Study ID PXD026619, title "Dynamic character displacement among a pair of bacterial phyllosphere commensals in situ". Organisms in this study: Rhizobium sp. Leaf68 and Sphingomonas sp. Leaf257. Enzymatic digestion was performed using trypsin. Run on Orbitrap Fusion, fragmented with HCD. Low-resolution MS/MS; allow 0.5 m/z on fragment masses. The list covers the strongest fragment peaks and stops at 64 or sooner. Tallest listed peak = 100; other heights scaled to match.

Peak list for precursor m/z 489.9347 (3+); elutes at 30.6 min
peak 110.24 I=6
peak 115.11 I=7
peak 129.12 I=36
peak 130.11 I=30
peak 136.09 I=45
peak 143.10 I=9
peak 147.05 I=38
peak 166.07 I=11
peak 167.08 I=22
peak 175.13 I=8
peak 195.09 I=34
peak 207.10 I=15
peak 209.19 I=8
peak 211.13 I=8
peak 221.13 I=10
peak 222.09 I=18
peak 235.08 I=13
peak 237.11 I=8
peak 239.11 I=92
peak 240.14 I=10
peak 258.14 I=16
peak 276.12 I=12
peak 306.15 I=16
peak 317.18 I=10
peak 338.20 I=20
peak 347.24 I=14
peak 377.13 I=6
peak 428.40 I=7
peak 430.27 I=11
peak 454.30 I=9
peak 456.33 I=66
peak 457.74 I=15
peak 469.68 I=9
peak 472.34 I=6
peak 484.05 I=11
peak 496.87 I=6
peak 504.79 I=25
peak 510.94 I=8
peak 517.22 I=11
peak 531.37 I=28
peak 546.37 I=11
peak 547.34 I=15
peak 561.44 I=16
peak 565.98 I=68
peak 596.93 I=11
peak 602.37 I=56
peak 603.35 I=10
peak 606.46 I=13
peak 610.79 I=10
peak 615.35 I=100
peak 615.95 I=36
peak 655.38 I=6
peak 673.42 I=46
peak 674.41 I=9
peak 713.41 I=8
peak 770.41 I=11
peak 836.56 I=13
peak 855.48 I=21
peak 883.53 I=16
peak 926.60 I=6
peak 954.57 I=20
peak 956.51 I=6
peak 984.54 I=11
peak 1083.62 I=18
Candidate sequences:
1) THVTDRLQGIAEK: 0.99
Theoretical neutral mass: 1466.7841 Da
Precursor error: -1.3 ppm
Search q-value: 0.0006
Observed mass: 1466.782 Da
Stretches of unproven order: T4-D5, R6-Q8
Labelled peaks: 147.05 (y1 +K), 276.12 (y2 +E), 347.24 (y3 +A), 517.22 (y5 +GI), 457.74 (y8++ +RLQ), 565.98 (y10++ +TD), 615.35 (y11++ +V), 456.33 (y12+++ +H), 239.11 (b2 +TH), 338.20 (b3 +V), 504.79 (b9++), 561.44 (b10++ +I), 596.93 (b11++ +A), 129.12 (y1-H2O), 258.14 (y2-H2O), 606.46 (y11-H2O++), 221.13 (b2-H2O), 211.13 (a2), 484.05 (precursor-H2O+++), 110.24 (imm H)